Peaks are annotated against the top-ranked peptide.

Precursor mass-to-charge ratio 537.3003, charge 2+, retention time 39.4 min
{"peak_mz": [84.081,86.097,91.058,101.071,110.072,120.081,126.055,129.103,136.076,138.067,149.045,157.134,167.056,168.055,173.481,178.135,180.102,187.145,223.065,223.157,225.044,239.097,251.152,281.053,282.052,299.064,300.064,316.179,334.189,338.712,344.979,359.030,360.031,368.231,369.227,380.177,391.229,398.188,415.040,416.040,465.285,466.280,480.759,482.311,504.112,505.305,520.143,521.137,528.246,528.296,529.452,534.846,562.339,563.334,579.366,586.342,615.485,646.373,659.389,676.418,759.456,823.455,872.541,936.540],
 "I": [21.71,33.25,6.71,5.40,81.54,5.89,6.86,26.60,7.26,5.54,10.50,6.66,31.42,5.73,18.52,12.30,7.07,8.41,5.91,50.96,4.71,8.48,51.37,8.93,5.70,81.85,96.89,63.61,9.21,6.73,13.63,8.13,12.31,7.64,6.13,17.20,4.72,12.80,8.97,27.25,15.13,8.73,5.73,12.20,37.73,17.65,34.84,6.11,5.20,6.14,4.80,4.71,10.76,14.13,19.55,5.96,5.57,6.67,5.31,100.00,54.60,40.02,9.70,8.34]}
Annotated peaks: {"y4+": 482.311, "y5+ +P": 579.366, "y6+ +P": 676.418, "y6++": 338.712, "y7+ +M(+15.99)": 823.455, "y8+ +L": 936.540, "b2+ +HL": 251.152, "b3+ +M(+15.99)": 398.188, "y3-NH3+": 368.231, "y4-NH3+": 465.285, "y5-NH3+": 562.339, "y6-NH3+": 659.389, "y7-CH4SO+": 759.456, "y8-CH4SO+": 872.541, "b3-CH4SO+": 334.189, "b3-H2O+": 380.177, "a2+": 223.157, "precursor-CH4SO++": 505.305, "precursor-H2O++": 528.296, "imm. L/I": 86.097, "imm. H": 110.072}
Peptide: HLM(+15.99)PPPPRL (confident, 99%)
Modified residues: oxidation on M3; Calculated monoisotopic mass: 1072.5852 Da; Precursor error: +0.8 ppm; Explained intensity: 45%; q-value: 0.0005; Neutral mass: 1072.586 Da; Residues whose order the peaks leave open: P6-L9

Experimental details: The origin of the sample is Homo sapiens. Conditions of this sample: run type: fraction series; strain: SK-N-MC expressing HLA-A*02:01; material: cells; health: Ewing sarcoma; treatment: interferon gamma; dose: 100 IU/mL; time: 24 h; extract: HLA class I peptides (bb7.2 immunoprecipitation); fraction: 10. Data were acquired on peptides that had not been treated with a protease. The peptide ions were fragmented by HCD; the mass spectrometer was Orbitrap Fusion.